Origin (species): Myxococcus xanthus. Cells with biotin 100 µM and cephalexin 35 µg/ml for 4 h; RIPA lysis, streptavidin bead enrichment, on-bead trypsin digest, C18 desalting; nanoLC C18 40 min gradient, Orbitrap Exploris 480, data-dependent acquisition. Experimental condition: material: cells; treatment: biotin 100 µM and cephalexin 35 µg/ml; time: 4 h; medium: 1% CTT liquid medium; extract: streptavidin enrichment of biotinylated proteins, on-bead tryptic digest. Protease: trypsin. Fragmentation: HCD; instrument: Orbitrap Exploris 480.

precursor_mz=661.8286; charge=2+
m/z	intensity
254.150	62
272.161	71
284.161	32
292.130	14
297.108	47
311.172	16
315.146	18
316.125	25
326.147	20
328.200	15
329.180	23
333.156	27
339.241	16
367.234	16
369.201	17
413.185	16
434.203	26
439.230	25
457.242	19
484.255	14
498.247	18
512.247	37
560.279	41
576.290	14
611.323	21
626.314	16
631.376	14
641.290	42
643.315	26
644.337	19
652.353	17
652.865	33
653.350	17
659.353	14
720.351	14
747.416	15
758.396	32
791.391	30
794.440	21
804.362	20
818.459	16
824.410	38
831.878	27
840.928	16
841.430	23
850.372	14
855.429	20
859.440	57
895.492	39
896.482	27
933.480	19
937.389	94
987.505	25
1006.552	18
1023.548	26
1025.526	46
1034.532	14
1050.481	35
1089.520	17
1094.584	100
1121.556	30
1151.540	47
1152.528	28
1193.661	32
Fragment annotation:
* 369.20 = y3
* 498.25 = y4
* 611.32 = y5
* 758.40 = y6
* 859.44 = y7
* 987.51 = y8
* 626.31 = y10^2
* 841.43 = y7-18
Proposed sequence: ATYQTFLEHGR [90%]
Modifications: none
Molecular formula: C59H87N17O18
Precursor error: +0.9 ppm
Matched intensity: 12%
Order not fixed by the main ion series: T2-Y3, H9-R11